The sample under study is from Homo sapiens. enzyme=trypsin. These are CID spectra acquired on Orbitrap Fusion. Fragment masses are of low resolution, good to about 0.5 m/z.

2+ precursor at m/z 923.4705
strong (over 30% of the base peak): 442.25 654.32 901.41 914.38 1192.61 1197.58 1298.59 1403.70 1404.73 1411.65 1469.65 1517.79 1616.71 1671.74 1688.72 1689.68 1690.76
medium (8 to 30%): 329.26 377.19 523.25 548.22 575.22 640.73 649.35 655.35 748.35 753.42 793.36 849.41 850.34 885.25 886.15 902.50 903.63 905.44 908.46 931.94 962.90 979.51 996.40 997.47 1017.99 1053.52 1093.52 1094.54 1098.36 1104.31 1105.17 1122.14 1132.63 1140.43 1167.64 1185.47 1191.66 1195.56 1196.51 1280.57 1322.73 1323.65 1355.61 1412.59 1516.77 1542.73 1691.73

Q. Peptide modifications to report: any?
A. Yes. Modification list: a TMT 6/10/11-plex tag on the N-terminus.

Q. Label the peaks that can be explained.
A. 377.19: b1 | 548.22: y4 or b4 | 649.35: b5 | 748.35: y6 | 793.36: b7 | 849.41: y7 | 850.34: b8 | 914.38: precursor-H2O 2+ | 979.51: b9-H2O or y8-NH3 | 996.40: y8 | 997.47: b9 | 1053.52: y9 | 1098.36: b10 | 1140.43: y10 | 1185.47: b11 | 1197.58: y11 | 1280.57: b12-H2O or y12-H2O | 1298.59: y12 | 1355.61: y13 | 1411.65: b13 | 1412.59: y14 | 1469.65: y15 | 1542.73: b14 | 1671.74: b15

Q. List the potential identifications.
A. {"[TMT6plex]-FGGGTGSGFTSLLMER": "99%"}

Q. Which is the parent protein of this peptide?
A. Tubulin alpha chain-like 3 (TUBAL3, A6NHL2), residues 148 to 163; it is shared, with other genes numbering 5.

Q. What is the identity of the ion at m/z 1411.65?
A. At m/z 1411.65: b13, corresponding to the first 13 residues (FGGGTGSGFTSLL), charge 1+.

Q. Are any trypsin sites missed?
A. None.

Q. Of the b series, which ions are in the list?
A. b1, b5, b7, b8, b9, b10, b11, b13, b14 and b15.